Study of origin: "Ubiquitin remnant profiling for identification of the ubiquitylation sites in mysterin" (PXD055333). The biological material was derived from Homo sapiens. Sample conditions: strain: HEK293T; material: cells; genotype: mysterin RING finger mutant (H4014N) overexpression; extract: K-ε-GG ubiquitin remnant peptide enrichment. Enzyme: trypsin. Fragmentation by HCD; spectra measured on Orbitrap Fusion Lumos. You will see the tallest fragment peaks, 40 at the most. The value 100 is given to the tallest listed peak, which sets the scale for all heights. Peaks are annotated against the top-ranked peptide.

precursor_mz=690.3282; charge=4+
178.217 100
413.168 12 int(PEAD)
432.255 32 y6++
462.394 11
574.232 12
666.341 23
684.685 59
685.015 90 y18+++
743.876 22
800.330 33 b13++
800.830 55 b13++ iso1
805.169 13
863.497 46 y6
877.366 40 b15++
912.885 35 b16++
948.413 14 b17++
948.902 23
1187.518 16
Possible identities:
1. YC(cam)RPESQEHPEADPGAAPYLK(gg)TK (tentative)
2. YC(cam)RPESQEHPEADPGAAPYLKTK(gg) (speculative)
Same sequence; the site is what is uncertain.
Measured neutral mass: 2757.284 Da